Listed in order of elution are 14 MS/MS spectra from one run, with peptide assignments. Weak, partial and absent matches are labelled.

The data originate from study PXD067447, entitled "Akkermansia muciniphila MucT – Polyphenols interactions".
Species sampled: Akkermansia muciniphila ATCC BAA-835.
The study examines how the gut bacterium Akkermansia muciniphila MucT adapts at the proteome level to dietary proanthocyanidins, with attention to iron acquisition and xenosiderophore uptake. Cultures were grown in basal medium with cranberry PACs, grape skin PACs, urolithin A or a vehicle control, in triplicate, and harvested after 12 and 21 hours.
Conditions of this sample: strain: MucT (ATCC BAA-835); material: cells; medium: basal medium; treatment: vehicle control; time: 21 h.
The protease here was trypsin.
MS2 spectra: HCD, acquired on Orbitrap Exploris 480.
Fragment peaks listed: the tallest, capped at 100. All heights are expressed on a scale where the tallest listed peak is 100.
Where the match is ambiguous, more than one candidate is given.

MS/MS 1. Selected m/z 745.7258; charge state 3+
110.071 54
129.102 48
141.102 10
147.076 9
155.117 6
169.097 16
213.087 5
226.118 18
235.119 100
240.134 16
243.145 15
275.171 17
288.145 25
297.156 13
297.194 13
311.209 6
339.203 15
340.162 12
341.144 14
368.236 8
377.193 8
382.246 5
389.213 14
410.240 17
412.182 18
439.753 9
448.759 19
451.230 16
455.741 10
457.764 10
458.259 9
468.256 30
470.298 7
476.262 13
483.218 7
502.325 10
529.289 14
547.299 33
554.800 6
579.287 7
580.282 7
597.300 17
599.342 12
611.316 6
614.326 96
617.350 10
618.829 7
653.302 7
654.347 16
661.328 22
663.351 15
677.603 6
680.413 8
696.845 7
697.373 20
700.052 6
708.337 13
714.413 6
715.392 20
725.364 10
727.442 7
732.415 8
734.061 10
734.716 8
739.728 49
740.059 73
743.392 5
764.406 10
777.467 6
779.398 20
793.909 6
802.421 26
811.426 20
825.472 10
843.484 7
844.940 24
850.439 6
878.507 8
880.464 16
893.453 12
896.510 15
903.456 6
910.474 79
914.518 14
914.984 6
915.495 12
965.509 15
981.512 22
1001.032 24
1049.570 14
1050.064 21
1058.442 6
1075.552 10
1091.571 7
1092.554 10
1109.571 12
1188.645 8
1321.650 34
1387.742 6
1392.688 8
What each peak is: 147.076 y1 | 275.171 y2 | 389.213 y3 | 614.326 y5 | 910.474 y8 | 455.741 y8^2+ | 981.512 y9 | 1109.571 y10 | 1321.650 y12 | 661.328 y12^2+ | 1392.688 y13 | 696.845 y13^2+ | 844.940 y16^2+ | 880.464 y17^2+ | 965.509 y19^2+ | 1001.032 y20^2+ | 235.119 b2 | 377.193 b4 | 476.262 b5 | 547.299 b6 | 715.392 b8 | 843.484 b9 | 914.518 b10 | 457.764 b10^2+ | 663.351 b14^2+ | 811.426 b17^2+ | 597.300 y5-17 | 725.364 y6-17 | 893.453 y8-17 | 288.145 b3-18 | 529.289 b6-18 | 697.373 b8-18 | 825.472 b9-18 | 896.510 b10-18 | 448.759 b10-18^2+ | 554.800 b12-18^2+ | 618.829 b13-18^2+ | 654.347 b14-18^2+ | 802.421 b17-18^2+ | 914.984 b19-18^2+ | 739.728 p-18^3+ | 141.102 internal PA-28 | 169.097 internal PA | 213.087 internal PD | 226.118 internal QP | 240.134 internal PAA | 243.145 internal NK | 297.156 internal QAP | 297.194 internal PAK | 339.203 internal PAAV | 340.162 internal PQN | 341.144 internal PDQ | 410.240 internal PAAVA | 412.182 internal APDQ | 468.256 internal PQNK | 110.071 imm(H) | 740.059 p-18^3+ M+1
Candidate: HPAAVAPAKAPDQAPAQPQNKQ - firm
Intensity explained: 75%
Organism: Akkermansia muciniphila

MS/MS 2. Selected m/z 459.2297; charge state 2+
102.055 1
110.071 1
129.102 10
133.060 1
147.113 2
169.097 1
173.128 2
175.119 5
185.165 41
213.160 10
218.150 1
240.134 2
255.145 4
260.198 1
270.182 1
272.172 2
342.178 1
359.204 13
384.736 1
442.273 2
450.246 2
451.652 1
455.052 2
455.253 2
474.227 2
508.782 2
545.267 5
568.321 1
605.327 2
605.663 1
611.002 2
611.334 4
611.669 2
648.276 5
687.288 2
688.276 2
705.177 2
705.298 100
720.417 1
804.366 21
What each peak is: 175.119 y1 | 272.172 y2 | 359.204 y3 | 474.227 y4 | 545.267 y5 | 648.276 y6 | 705.298 y7 | 804.366 y8 | 213.160 b2 | 270.182 b3 | 255.145 y2-17 | 342.178 y3-17 | 687.288 y7-18 | 688.276 y7-17 | 185.165 a2
Candidate: IVGCADSPR - firm
Intensity explained: 81%
Organism: Akkermansia muciniphila

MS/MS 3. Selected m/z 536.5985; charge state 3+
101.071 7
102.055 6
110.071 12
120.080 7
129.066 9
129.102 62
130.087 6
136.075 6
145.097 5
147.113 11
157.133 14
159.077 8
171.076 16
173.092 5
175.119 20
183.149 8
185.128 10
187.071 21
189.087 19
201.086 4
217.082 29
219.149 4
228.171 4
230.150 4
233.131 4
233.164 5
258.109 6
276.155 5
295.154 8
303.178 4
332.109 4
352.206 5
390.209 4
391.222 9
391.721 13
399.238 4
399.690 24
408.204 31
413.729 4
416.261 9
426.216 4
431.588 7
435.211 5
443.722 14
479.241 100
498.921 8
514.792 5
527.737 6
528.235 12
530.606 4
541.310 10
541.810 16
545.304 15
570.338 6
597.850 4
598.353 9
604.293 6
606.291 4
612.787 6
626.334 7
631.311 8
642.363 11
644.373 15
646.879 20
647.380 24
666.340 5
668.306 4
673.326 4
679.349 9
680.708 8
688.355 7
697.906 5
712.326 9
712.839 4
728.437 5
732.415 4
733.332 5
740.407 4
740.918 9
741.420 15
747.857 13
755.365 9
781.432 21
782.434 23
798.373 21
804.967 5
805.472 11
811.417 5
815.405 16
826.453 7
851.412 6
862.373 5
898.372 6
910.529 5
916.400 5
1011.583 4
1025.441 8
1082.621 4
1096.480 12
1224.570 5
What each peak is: 147.113 y1 | 276.155 y2 | 604.293 y5 | 733.332 y6 | 862.373 y7 | 1025.441 y8 | 1096.480 y9 | 1224.570 y10 | 612.787 y10^2+ | 747.857 y13^2+ | 185.128 b2 | 129.102 y1-18 | 130.087 y1-17 | 668.306 y11-17^2+ | 157.133 a2 | 228.171 a3 | 101.071 imm(Q) | 102.055 imm(E) | 136.075 imm(Y)
Candidate: LAAQKAYEEAQEEK - good
Intensity explained: 18%
Organism: Akkermansia muciniphila
Probably co-isolated: TDTDVKSTPLATKHVELGAR, 4+, precursor 535.54. Ions: 175.119 y1 | 217.082 b2 | 303.178 y3 | 416.261 y4 | 545.304 y5 | 644.373 y6 | 781.432 y7

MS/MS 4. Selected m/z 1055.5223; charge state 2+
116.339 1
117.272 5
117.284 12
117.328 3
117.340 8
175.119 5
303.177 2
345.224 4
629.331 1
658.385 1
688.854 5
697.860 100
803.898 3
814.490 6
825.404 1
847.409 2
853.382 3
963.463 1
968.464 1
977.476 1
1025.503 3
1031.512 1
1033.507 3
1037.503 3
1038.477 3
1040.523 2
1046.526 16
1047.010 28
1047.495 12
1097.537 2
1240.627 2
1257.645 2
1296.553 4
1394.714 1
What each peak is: 175.119 y1 | 345.224 y3 | 658.385 y6 | 814.490 y7 | 1257.645 y12 | 629.331 y12^2+ | 1394.714 y13 | 697.860 y13^2+ | 803.898 y15^2+ | 847.409 y16^2+ | 963.463 y18^2+ | 853.382 b8 | 1296.553 b13 | 968.464 b19^2+ | 1240.627 y12-17 | 688.854 y13-18^2+ | 1046.526 p-18^2+ | 1047.010 p-17^2+
Candidate: AIMTSPDHPSGSDRLAEAVR - good
Intensity explained: 75%
Organism: Akkermansia muciniphila

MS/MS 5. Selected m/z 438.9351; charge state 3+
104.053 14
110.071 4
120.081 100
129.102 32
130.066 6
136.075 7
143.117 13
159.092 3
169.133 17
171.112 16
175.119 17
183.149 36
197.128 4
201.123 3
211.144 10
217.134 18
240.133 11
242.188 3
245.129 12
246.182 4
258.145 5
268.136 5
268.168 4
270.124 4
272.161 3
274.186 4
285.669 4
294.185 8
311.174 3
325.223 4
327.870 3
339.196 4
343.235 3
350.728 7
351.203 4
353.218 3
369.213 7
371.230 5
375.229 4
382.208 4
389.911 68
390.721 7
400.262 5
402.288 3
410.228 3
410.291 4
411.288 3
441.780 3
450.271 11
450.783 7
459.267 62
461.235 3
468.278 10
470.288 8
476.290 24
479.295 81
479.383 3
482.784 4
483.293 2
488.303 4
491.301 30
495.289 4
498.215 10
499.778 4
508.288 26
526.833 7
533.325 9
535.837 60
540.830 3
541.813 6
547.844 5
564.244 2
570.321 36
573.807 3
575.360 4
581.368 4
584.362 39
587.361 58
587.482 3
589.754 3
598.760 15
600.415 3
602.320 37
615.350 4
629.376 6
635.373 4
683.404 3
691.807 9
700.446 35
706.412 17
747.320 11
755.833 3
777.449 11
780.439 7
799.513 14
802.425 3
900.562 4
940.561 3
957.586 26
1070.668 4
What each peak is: 175.119 y1 | 274.186 y2 | 459.267 y4 | 587.361 y5 | 294.185 y5^2+ | 700.446 y6 | 350.728 y6^2+ | 799.513 y7 | 400.262 y7^2+ | 900.562 y8 | 450.783 y8^2+ | 957.586 y9 | 479.295 y9^2+ | 1070.668 y10 | 535.837 y10^2+ | 584.362 y11^2+ | 389.911 y11^3+ | 245.129 b2 | 615.350 b6 | 285.669 y5-17^2+ | 441.780 y8-18^2+ | 940.561 y9-17 | 470.288 y9-18^2+ | 526.833 y10-18^2+ | 575.360 y11-18^2+ | 217.134 a2 | 143.117 internal IG-28 | 171.112 internal IG | 183.149 internal PI-28 | 201.123 internal TV | 211.144 internal PI | 240.133 internal GTV-18 | 242.188 internal IK | 258.145 internal GTV | 268.168 internal PIG | 272.161 internal IGT | 369.213 internal PIGT | 371.230 internal IGTV | 468.278 internal PIGTV | 581.368 internal PIGTVI | 120.081 imm(F)
Candidate: FPIGTVIKGQVR - firm
Intensity explained: 63%
Organism: Akkermansia muciniphila

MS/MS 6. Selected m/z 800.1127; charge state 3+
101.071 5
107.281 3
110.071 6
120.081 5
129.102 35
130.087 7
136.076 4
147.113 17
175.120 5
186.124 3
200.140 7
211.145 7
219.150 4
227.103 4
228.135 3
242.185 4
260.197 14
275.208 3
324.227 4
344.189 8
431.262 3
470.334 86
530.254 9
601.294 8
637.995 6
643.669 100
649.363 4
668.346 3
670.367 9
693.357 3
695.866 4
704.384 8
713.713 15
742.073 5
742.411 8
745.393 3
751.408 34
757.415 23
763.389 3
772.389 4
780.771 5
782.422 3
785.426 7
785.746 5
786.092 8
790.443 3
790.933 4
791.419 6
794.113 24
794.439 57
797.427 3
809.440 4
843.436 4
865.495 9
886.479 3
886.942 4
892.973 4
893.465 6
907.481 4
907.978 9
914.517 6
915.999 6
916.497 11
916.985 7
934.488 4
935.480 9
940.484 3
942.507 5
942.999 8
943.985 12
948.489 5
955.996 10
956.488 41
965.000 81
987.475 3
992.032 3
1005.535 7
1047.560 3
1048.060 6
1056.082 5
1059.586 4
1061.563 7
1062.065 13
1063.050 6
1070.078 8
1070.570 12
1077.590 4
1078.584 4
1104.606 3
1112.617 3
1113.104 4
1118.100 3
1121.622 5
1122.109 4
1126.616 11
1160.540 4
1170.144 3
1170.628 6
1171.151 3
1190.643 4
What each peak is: 147.113 y1 | 260.197 y2 | 470.334 y4 | 1059.586 y9 | 751.408 y14^2+ | 1121.622 y20^2+ | 344.189 b5^2+ | 1126.616 b10 | 670.367 b12^2+ | 907.481 b16^2+ | 965.000 b17^2+ | 1070.078 b19^2+ | 129.102 y1-18 | 130.087 y1-17 | 242.185 y2-18 | 742.411 y14-18^2+ | 1112.617 y20-18^2+ | 1113.104 y20-17^2+ | 955.996 b17-18^2+ | 956.488 b17-17^2+ | 1061.563 b19-17^2+ | 1118.100 b20-17^2+ | 794.113 p-18^3+ | 794.439 p-17^3+ | 211.145 internal PL | 324.227 internal PLI | 120.081 imm(F) | 1062.065 b19-17^2+ M+1
Candidate: RSWTRPLASAGRPVFMDPLIK - good
Intensity explained: 51%
Organism: Akkermansia muciniphila

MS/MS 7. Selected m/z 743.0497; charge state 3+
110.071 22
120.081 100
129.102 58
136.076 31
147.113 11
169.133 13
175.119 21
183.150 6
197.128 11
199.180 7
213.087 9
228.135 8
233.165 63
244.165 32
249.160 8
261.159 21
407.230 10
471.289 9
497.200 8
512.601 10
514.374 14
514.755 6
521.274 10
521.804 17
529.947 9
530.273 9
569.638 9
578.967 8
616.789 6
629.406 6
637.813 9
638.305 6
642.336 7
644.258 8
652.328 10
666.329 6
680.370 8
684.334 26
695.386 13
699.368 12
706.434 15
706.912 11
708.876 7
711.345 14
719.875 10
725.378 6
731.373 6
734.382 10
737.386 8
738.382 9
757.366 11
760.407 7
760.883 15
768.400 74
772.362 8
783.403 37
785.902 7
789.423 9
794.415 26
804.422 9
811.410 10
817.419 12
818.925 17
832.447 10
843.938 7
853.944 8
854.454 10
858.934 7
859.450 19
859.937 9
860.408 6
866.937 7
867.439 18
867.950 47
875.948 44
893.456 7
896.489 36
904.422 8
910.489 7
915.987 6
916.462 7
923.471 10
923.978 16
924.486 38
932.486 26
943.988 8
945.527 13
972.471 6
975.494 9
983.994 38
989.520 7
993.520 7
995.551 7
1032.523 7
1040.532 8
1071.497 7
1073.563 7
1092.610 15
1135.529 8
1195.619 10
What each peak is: 147.113 y1 | 244.165 y2 | 407.230 y3 | 521.274 y4 | 684.334 y5 | 783.403 y6 | 896.489 y7 | 995.551 y8 | 1092.610 y9 | 1195.619 y10 | 804.422 y13^2+ | 983.994 y16^2+ | 1040.532 y17^2+ | 261.159 b2 | 757.366 b6 | 904.422 b7 | 1032.523 b8 | 1135.529 b9 | 616.789 b10^2+ | 666.329 b11^2+ | 853.944 b14^2+ | 129.102 y1-18 | 859.937 y14-18^2+ | 975.494 y16-17^2+ | 233.165 a2 | 497.200 internal TEEH | 110.071 imm(H) | 120.081 imm(F) | 136.076 imm(Y)
Candidate: FLTEEHFKCPVIVYNYPK - firm
Intensity explained: 41%
Organism: Akkermansia muciniphila

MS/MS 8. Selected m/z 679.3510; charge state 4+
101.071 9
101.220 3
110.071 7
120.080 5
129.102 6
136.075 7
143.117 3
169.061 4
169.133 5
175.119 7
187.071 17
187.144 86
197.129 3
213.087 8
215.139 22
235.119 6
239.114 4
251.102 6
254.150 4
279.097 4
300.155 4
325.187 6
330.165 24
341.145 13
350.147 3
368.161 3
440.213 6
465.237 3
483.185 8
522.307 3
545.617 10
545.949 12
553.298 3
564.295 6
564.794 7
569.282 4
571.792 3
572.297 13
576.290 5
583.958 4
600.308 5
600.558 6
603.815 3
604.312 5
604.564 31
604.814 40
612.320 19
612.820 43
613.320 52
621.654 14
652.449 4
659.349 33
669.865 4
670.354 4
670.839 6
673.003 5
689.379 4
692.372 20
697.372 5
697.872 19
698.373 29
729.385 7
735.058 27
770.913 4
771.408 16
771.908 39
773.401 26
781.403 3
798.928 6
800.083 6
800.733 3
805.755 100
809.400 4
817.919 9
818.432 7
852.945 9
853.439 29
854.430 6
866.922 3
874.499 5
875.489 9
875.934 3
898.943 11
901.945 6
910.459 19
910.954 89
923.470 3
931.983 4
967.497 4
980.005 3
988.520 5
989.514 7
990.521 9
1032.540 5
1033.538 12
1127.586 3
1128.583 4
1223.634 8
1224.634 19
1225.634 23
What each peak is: 175.119 y1 | 522.307 y4 | 817.919 y15^2+ | 545.617 y15^3+ | 583.958 y16^3+ | 931.983 y17^2+ | 621.654 y17^3+ | 988.520 y18^2+ | 659.349 y18^3+ | 692.372 y19^3+ | 735.058 y20^3+ | 773.401 y21^3+ | 805.755 y22^3+ | 604.564 y22^4+ | 187.071 b2 | 300.155 b3 | 866.922 y16-17^2+ | 923.470 y17-17^2+ | 980.005 y18-17^2+ | 169.061 b2-18 | 341.145 internal PDQ | 440.213 internal PDQV | 553.298 internal PDQVL | 101.071 imm(Q) | 136.075 imm(Y) | 545.949 y15^3+ M+1 | 604.814 y22^4+ M+1
Candidate: EGIPDQVLIDSGLANRGERGDLYAR - fair; or EGLPDQVLIDSGLANRGERGDLYAR - speculative
Leucine and isoleucine cannot be told apart here.
Probably co-isolated: TLDYFGLPHDGKIANLCR, 3+, precursor 678.35. Ions: 215.139 b2 | 330.165 b3 | 576.290 y5 | 689.379 y6 | 874.499 y8 | 989.514 y9 | 1223.634 y11

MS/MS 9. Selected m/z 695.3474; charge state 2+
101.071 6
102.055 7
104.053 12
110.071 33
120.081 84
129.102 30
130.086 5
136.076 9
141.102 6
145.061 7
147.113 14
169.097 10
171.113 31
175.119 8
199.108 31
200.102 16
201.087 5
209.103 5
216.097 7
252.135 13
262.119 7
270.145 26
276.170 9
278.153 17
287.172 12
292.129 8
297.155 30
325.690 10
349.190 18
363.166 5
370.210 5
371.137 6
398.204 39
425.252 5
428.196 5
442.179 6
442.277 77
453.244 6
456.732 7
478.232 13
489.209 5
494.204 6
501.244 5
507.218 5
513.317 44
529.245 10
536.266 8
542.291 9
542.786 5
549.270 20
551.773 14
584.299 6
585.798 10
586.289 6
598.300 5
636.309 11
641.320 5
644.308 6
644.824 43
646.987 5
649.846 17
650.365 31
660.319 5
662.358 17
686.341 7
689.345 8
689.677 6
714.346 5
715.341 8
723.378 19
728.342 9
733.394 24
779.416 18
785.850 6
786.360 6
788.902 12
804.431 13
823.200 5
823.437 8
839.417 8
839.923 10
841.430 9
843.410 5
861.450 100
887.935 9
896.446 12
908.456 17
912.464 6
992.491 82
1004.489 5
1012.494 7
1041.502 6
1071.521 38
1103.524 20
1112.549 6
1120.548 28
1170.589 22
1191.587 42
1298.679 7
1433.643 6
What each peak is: 147.113 y1 | 278.153 y2 | 349.190 y3 | 478.232 y4 | 549.270 y5 | 662.358 y6 | 733.394 y7 | 804.431 y8 | 861.450 y9 | 992.491 y10 | 1120.548 y11 | 1191.587 y12 | 644.824 y13^2+ | 199.108 b2 | 270.145 b3 | 398.204 b4 | 529.245 b5 | 728.342 b8 | 841.430 b9 | 912.464 b10 | 1041.502 b11 | 1112.549 b12 | 129.102 y1-18 | 130.086 y1-17 | 1103.524 y11-17 | 551.773 y11-18^2+ | 636.309 y13-17^2+ | 252.135 b3-18 | 171.113 a2 | 370.210 a4 | 686.341 p-18^2+ | 141.102 internal PA-28 | 169.097 internal PA | 200.102 internal AQ | 201.087 internal AE | 297.155 internal PAQ | 428.196 internal PAQM | 101.071 imm(Q) | 102.055 imm(E) | 104.053 imm(M)
Candidate: TPAQMGAALAEAMK - firm
Intensity explained: 52%
Organism: Akkermansia muciniphila

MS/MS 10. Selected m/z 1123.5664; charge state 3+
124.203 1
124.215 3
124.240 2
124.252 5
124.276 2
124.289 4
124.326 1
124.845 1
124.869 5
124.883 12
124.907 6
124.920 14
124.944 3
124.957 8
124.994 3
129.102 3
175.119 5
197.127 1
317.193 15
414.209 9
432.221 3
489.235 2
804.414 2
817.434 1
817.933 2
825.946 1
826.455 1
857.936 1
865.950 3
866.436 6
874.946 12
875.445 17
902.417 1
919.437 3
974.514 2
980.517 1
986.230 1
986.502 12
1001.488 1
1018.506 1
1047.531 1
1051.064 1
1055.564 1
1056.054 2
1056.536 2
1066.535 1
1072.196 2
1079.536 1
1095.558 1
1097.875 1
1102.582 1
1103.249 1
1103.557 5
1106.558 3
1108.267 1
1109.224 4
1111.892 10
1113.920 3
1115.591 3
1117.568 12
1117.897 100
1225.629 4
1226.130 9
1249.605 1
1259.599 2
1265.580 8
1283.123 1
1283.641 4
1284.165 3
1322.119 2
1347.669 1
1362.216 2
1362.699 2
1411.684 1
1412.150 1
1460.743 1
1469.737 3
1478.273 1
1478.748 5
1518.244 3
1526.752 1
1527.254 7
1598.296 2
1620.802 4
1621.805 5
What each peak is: 175.119 y1 | 317.193 y3 | 432.221 y4 | 1259.599 y12 | 1620.802 y15 | 1095.558 y21^2+ | 1225.629 y23^2+ | 414.209 b4 | 804.414 b7 | 919.437 b8 | 817.434 b15^2+ | 874.946 b16^2+ | 1526.752 b28^2+ | 1469.737 y27-17^2+ | 1527.254 y28-17^2+ | 902.417 b8-17 | 865.950 b16-18^2+ | 866.436 b16-17^2+ | 1347.669 b25-17^2+ | 1518.244 b28-17^2+ | 1117.568 p-18^3+ | 1117.897 p-17^3+ | 817.933 b15^2+ M+1 | 875.445 b16^2+ M+1 | 1226.130 y23^2+ M+1 | 1621.805 y15 M+1
Candidate: ARADFSRDFLRAGGLDVVYPAGFQTPEDAAR - good
Intensity explained: 57%
Organism: Akkermansia muciniphila

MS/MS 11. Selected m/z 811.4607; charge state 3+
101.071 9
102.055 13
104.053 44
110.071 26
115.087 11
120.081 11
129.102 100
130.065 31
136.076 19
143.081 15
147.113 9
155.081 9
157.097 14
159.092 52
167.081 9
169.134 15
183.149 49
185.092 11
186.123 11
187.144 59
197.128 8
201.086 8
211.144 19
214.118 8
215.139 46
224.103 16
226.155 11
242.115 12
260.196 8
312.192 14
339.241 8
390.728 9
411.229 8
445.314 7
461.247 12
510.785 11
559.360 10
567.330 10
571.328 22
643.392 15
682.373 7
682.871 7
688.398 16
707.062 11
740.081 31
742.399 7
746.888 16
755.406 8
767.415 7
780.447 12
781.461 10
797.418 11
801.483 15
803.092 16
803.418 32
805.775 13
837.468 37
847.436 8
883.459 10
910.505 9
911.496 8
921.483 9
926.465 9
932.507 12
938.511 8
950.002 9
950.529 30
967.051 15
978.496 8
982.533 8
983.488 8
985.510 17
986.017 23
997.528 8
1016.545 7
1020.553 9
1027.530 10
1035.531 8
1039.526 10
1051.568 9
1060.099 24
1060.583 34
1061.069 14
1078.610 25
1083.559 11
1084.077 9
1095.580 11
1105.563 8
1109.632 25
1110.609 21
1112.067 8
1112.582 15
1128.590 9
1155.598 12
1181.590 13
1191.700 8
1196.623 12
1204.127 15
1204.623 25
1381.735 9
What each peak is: 643.392 y6 | 780.447 y7 | 390.728 y7^2+ | 837.468 y8 | 1078.610 y10 | 1191.700 y11 | 967.051 y18^2+ | 1060.099 y20^2+ | 707.062 y20^3+ | 1109.632 y21^2+ | 740.081 y21^3+ | 215.139 b2 | 1128.590 b11 | 197.128 b2-18 | 997.528 b10-17 | 187.144 a2 | 805.775 p-17^3+ | 101.071 imm(Q) | 102.055 imm(E) | 110.071 imm(H)
Candidate: TIVGEGTKIDNLIQLGHNVVVGR - firm
Intensity explained: 25%
Organism: Akkermansia muciniphila

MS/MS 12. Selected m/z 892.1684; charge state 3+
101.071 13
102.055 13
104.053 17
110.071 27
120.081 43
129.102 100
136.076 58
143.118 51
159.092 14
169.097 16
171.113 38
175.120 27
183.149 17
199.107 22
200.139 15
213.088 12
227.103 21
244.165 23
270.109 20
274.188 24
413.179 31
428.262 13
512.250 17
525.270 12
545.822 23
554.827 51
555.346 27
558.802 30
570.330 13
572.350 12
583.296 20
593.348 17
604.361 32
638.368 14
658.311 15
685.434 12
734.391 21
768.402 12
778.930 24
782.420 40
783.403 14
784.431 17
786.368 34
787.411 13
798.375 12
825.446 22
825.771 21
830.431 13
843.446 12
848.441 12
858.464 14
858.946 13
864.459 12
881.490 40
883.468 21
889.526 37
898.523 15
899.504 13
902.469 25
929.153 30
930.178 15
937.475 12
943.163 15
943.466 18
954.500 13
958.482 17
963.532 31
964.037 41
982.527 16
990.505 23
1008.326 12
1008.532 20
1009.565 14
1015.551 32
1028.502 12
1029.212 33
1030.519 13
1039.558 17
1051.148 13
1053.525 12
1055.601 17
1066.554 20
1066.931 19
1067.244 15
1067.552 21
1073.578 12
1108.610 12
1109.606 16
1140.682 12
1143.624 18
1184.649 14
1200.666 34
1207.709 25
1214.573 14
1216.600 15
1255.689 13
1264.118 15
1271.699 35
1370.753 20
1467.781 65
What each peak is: 175.120 y1 | 274.188 y2 | 572.350 y5 | 685.434 y6 | 1055.601 y10 | 1184.649 y11 | 1255.689 y12 | 1370.753 y13 | 1467.781 y14 | 734.391 y14^2+ | 570.330 b5 | 782.420 b7 | 881.490 b8 | 1009.565 b9 | 554.827 b10^2+ | 1207.709 b11 | 604.361 b11^2+ | 1108.610 b21^2+ | 1271.699 y24-18^2+ | 864.459 b8-17 | 545.822 b10-18^2+ | 858.946 b16-18^2+ | 200.139 a2 | 102.055 imm(E)
Candidate: NLSRVPDVKVVPDAEDAALLLANVR - firm
Intensity explained: 26%
Organism: Akkermansia muciniphila

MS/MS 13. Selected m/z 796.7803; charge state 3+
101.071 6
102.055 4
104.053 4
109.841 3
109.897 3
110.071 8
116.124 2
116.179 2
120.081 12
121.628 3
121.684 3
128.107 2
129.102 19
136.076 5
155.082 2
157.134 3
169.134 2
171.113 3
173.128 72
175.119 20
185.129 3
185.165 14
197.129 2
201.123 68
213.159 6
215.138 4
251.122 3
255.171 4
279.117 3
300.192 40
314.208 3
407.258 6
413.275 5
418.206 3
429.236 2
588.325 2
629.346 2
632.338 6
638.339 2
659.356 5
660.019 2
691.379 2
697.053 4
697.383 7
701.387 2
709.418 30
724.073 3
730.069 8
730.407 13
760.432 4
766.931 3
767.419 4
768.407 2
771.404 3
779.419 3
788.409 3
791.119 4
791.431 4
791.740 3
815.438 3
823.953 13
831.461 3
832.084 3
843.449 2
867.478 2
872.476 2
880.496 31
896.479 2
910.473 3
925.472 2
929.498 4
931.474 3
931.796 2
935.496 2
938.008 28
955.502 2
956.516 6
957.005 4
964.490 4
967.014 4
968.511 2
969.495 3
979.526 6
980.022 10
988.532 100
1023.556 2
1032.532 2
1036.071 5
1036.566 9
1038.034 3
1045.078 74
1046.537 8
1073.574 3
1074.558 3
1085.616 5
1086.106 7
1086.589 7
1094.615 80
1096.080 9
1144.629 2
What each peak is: 175.119 y1 | 418.206 y4 | 632.338 y6 | 760.432 y7 | 831.461 y8 | 709.418 y13^2+ | 766.931 y14^2+ | 823.953 y15^2+ | 880.496 y16^2+ | 938.008 y17^2+ | 988.532 y18^2+ | 1045.078 y19^2+ | 697.053 y19^3+ | 1094.615 y20^2+ | 201.123 b2 | 300.192 b3 | 413.275 b4 | 629.346 b6 | 815.438 y15-17^2+ | 929.498 y17-17^2+ | 979.526 y18-18^2+ | 980.022 y18-17^2+ | 1036.071 y19-18^2+ | 1036.566 y19-17^2+ | 173.128 a2 | 157.134 internal LA-28 | 171.113 internal LG | 185.129 internal LA | 185.165 internal VI-28 | 197.129 internal IT-18 | 213.159 internal VI | 215.138 internal IT | 314.208 internal VIT | 429.236 internal VITD | 120.081 imm(F) | 697.383 y19^3+ M+1
Candidate: TVVITDINDFRLGLAKTLGADR - firm
Intensity explained: 73%
Organism: Akkermansia muciniphila

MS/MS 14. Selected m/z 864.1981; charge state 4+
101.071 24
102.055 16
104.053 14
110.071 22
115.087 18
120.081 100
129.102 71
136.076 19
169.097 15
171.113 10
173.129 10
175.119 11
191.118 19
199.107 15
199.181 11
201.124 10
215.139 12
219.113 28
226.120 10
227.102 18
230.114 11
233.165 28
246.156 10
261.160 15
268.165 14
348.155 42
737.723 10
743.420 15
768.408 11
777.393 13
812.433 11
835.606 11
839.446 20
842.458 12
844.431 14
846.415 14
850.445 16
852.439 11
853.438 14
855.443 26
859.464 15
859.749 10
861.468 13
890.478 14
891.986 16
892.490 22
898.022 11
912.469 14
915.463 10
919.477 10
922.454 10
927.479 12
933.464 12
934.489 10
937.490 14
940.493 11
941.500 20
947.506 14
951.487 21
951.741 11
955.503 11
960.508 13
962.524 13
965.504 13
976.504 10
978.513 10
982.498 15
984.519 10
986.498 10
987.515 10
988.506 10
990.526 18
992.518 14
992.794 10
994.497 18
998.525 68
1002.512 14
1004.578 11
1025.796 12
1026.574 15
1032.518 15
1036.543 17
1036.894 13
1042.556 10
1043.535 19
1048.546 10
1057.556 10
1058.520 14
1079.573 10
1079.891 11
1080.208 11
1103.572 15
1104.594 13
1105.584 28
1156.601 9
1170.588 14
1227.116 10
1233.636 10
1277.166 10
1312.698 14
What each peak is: 844.431 y14^2+ | 1058.520 y18^2+ | 1170.588 y20^2+ | 1227.116 y21^2+ | 998.525 y27^3+ | 219.113 b2 | 348.155 b3 | 912.469 b18^2+ | 129.102 y1-18 | 937.490 y8-17 | 191.118 a2 | 102.055 imm(E) | 110.071 imm(H) | 120.081 imm(F)
Candidate: FAELPSSVAVLHSLLSDGERFDEWHAIRSGK - good
Intensity explained: 28%
Organism: Akkermansia muciniphila